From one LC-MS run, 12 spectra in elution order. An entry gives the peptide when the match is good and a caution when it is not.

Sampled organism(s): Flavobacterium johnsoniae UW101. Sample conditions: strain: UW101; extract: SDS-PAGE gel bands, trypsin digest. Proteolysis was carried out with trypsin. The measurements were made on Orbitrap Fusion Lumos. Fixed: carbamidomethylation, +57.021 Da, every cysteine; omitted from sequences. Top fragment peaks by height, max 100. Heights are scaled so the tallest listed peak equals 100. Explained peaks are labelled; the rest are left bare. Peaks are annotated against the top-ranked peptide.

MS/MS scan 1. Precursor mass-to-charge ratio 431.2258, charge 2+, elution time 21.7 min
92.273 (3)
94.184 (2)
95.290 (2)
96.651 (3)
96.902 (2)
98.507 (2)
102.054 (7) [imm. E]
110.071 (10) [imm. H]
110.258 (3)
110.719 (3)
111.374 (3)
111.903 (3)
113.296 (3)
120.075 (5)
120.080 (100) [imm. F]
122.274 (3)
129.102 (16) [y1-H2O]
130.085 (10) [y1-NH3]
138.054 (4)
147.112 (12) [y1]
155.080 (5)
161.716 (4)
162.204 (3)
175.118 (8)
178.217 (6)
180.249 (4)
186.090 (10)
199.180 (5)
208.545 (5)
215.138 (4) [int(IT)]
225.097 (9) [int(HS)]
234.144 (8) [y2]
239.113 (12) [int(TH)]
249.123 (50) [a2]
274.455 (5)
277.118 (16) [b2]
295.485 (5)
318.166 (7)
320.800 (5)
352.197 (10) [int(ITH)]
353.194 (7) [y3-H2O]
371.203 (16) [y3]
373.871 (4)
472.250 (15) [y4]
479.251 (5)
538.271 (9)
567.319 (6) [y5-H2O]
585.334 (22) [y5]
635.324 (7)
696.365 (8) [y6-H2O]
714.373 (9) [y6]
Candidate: FEITHSK
Conf.: 99%
Other contenders: none in contention
Calculated monoisotopic mass: 860.4392 Da
Protein match: Hypothetical lipoprotein (Fjoh_0975, A5FLB7)
Taxon: Flavobacterium johnsoniae
Residues whose order the peaks leave open: none

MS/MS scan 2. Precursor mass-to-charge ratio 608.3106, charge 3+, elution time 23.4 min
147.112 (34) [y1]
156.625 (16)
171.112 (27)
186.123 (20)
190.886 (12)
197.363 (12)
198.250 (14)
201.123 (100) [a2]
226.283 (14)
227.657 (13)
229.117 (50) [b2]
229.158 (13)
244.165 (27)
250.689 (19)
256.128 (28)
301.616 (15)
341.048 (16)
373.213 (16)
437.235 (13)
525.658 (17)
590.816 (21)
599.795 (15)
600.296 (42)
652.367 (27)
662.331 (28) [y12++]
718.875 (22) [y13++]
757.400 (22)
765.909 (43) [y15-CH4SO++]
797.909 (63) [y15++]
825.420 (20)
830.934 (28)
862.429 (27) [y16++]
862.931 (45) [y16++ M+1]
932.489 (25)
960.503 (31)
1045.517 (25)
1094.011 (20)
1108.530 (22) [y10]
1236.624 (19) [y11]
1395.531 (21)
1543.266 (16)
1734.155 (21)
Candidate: VEGTISKNDLEM[+15.9949]ASGKK
Conf.: 90%
Other contenders: none in contention
Calculated monoisotopic mass: 1821.9142 Da
Protein match: Efflux transporter, RND family, MFP subunit (Fjoh_4286, A5FBW7)
Taxon: Flavobacterium johnsoniae
Residues whose order the peaks leave open: G3-T4, N8-K16

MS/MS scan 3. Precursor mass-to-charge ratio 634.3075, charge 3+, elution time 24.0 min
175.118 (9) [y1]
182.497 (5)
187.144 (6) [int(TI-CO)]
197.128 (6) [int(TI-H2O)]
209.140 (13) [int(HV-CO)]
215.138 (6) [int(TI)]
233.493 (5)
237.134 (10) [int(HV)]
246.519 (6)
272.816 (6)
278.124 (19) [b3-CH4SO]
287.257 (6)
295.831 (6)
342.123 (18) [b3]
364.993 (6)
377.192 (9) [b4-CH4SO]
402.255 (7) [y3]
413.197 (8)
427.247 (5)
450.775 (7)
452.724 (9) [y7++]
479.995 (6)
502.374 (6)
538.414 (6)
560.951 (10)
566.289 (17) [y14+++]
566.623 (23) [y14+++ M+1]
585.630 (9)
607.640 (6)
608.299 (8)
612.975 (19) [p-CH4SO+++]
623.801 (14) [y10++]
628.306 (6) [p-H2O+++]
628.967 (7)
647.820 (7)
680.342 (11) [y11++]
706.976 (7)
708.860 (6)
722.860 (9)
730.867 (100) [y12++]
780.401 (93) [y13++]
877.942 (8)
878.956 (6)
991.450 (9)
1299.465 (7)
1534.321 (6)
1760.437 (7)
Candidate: M[+15.9949]GHVTIVNENMQEARR
Conf.: 90%
Other contenders: none in contention
Calculated monoisotopic mass: 1899.9043 Da
Protein match: N5-carboxyaminoimidazole ribonucleotide synthase (purK, A5FMW2)
Taxon: Flavobacterium johnsoniae
Residues whose order the peaks leave open: M1-G2, V7-E9, N10-E13, A14-R15

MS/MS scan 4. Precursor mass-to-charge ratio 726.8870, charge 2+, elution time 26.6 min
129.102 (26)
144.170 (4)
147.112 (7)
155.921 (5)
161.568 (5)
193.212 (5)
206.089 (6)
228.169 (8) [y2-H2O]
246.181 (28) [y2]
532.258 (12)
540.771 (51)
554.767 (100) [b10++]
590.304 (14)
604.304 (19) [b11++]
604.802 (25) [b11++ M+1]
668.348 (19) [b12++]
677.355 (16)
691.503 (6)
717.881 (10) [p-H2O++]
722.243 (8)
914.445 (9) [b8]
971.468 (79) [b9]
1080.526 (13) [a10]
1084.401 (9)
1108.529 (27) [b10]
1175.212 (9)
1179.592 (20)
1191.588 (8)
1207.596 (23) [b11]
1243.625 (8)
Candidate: RIASGENWGHVKV
Conf.: 90%
Other contenders: none in contention
Calculated monoisotopic mass: 1451.7633 Da
Protein match: NUMOD4 domain protein (Fjoh_4675, A5FAU1)
Taxon: Flavobacterium johnsoniae
Residues whose order the peaks leave open: R1-W8

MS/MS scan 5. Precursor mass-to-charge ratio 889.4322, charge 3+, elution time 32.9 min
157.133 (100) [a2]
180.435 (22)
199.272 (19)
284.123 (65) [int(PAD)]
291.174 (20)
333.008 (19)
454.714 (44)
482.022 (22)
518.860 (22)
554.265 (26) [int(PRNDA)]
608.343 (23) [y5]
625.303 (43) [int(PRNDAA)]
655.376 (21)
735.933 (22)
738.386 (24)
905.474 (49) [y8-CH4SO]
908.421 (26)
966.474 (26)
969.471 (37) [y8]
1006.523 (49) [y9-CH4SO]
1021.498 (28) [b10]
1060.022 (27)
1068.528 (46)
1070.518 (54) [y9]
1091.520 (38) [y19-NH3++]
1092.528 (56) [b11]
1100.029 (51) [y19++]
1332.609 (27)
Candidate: ALPADPRNDAAINNYTTMESM[+15.9949]VKK
Conf.: 85%
Other contenders: none in contention
Calculated monoisotopic mass: 2665.2840 Da
Protein match: Dipeptidyl-peptidase (Fjoh_0416, A5FMW8)
Taxon: Flavobacterium johnsoniae
Residues whose order the peaks leave open: A1-D5, P6-A10, I12-Y15, T17-E19, S20-K24

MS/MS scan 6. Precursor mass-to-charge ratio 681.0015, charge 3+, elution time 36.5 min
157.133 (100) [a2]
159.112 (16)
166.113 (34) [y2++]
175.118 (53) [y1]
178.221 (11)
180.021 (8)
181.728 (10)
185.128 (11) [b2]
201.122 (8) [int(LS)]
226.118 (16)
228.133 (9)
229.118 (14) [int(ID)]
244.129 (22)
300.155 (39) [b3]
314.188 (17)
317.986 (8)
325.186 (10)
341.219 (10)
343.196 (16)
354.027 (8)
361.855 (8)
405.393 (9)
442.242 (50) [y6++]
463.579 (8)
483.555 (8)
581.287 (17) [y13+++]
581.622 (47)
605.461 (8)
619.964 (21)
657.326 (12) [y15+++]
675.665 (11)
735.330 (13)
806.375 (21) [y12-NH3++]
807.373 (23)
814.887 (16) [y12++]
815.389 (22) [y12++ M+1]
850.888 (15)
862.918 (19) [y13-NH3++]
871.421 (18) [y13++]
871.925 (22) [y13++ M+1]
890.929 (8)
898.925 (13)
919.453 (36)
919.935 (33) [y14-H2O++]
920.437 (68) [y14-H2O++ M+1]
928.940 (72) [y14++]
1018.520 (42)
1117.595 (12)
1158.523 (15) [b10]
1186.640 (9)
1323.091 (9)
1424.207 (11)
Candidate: AIDLSEEERDYFLERR
Conf.: 90%
Other contenders: none in contention
Calculated monoisotopic mass: 2039.9912 Da
Protein match: succinate dehydrogenase (Fjoh_0676, A5FM52)
Taxon: Flavobacterium johnsoniae
Residues whose order the peaks leave open: S5-D10, Y11-E14
Likely co-fragmented peptide: DKVVALMDDLNK (2+), giving 244.129 -> b2; 343.196 -> b3; 735.330 -> y6; 919.453 -> y8; 1018.520 -> y9; 1117.595 -> y10

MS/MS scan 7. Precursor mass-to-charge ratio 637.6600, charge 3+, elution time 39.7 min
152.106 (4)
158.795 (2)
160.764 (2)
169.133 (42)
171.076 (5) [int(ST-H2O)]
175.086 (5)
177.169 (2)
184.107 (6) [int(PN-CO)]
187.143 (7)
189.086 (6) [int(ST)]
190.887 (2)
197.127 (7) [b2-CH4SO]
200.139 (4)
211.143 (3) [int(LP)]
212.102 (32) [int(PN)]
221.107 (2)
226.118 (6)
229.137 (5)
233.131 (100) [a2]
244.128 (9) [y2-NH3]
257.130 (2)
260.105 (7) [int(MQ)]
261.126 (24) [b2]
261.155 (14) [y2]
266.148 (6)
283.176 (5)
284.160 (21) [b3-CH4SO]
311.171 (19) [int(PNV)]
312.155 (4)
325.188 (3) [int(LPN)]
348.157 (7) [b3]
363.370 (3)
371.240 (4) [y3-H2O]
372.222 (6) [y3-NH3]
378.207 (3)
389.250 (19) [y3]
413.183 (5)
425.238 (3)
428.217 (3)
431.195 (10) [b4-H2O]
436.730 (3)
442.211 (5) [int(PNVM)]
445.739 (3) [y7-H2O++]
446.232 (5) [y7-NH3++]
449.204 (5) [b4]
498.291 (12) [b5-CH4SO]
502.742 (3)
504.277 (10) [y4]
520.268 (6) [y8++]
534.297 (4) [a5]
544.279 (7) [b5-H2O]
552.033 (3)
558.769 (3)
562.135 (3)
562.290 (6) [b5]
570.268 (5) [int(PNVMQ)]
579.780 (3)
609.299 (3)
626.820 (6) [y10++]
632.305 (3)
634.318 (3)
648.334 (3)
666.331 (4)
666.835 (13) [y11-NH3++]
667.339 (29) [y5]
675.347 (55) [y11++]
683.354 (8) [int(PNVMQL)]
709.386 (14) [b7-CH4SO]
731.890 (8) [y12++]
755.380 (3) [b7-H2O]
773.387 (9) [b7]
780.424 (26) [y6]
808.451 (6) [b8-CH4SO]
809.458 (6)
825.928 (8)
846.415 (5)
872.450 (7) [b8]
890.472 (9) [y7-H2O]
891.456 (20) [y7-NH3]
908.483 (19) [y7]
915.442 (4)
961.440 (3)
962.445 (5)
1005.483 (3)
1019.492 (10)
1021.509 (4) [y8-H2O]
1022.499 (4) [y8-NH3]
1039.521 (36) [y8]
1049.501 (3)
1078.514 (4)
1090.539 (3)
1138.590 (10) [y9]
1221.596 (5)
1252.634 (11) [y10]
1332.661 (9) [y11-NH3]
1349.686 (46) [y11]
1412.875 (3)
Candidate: M[+15.9949]ISTLPNVMQLYDKNK
Conf.: 99%
Other contenders: none in contention
Calculated monoisotopic mass: 1909.9642 Da
Protein match: beta-N-acetylhexosaminidase (Fjoh_4819, A5FAE4)
Taxon: Flavobacterium johnsoniae
Residues whose order the peaks leave open: M1-I2, N15-K16

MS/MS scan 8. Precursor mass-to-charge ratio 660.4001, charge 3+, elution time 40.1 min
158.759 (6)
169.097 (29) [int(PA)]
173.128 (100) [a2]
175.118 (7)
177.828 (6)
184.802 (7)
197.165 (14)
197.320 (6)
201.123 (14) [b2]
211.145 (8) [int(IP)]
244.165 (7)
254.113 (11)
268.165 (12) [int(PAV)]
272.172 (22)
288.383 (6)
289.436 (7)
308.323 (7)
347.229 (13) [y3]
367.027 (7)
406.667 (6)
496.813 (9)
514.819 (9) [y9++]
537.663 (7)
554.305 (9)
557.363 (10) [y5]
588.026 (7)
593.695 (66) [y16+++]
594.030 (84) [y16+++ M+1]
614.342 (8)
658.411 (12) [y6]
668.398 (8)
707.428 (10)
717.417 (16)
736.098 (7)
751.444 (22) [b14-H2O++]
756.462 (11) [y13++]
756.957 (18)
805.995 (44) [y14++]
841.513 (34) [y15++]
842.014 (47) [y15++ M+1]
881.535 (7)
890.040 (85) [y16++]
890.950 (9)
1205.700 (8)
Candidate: SIPAVVLRDLKETPITVK
Conf.: 90%
Other contenders: none in contention
Calculated monoisotopic mass: 1978.1827 Da
Protein match: Zinc metalloprotease (Fjoh_1159, A5FKS9)
Taxon: Flavobacterium johnsoniae
Residues whose order the peaks leave open: S1-I2, V6-D9, L10-E12, P14-I15, T16-K18

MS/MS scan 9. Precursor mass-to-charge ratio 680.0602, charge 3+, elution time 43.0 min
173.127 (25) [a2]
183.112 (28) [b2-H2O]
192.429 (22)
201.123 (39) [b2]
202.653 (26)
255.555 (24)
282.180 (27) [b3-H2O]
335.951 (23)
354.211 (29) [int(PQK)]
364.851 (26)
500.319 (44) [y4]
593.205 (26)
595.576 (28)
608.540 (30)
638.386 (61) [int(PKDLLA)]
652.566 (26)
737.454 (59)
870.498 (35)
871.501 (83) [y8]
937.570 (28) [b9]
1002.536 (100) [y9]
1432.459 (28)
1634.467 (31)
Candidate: VTVPKDLLAVMSAVNPQKK
Conf.: 90%
Other contenders: none in contention
Calculated monoisotopic mass: 2037.1656 Da
Protein match: Aminopeptidase N (Fjoh_1551, A5FJN6)
Taxon: Flavobacterium johnsoniae
Residues whose order the peaks leave open: V1-T2, V3-A9, S12-N15, P16-K19

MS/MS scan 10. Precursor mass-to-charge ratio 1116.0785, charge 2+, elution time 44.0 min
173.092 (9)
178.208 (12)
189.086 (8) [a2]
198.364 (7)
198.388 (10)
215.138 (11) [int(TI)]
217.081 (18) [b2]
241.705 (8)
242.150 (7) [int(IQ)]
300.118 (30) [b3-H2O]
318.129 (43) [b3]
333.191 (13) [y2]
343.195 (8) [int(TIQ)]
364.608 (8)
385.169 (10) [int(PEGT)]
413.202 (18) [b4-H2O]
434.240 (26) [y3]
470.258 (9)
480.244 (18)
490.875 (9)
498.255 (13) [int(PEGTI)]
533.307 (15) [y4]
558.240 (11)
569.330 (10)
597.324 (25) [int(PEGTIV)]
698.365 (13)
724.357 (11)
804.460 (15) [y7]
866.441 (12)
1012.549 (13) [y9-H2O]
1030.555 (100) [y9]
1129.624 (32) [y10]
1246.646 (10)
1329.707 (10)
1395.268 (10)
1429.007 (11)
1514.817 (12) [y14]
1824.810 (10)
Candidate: SETIQGTGNTIVPEGTIVTWK
Conf.: 90%
Other contenders: none in contention
Calculated monoisotopic mass: 2230.1481 Da
Protein match: Glutamyl-tRNA synthetase (Fjoh_1005, A5FL88)
Taxon: Flavobacterium johnsoniae
Residues whose order the peaks leave open: S1-E2, I4-T7, G8-I11, P13-E14, G15-I17, W20-K21

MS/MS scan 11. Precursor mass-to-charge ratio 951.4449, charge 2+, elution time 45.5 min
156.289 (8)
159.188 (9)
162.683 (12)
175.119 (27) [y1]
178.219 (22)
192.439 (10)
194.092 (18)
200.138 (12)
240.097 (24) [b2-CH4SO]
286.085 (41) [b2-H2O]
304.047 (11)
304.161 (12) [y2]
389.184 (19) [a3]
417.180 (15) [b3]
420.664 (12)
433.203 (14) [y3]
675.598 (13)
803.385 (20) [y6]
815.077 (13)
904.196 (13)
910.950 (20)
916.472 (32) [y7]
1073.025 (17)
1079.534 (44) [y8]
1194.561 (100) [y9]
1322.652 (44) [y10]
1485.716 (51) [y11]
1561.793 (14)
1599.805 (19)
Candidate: [+42.0106]-M[+15.9949]NIYKDYIQEIEER
Conf.: 99%
Other contenders: none in contention
Calculated monoisotopic mass: 1900.8877 Da
Protein match: Aconitase (Fjoh_1951, A5FII7)
Taxon: Flavobacterium johnsoniae
Residues whose order the peaks leave open: M1-I3, Q9-I11

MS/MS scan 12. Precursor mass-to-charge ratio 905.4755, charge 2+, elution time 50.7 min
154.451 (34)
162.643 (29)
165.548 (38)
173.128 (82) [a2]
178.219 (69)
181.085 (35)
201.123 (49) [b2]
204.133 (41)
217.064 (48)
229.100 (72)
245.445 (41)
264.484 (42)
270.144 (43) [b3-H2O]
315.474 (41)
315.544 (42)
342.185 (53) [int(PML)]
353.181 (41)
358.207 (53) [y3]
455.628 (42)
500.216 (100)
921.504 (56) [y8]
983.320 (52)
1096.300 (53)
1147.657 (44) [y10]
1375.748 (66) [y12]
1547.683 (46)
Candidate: SLSM[+15.9949]PMLILSLYSPNK
Conf.: 80%
Other contenders: SLSMPM[+15.9949]LILSLYSPNK [10%]
These differ only in where the modification sits.
Protein match: Transporter, hydrophobe/amphiphile efflux-1 (HAE1) family (Fjoh_0907, A5FLI2)
Taxon: Flavobacterium johnsoniae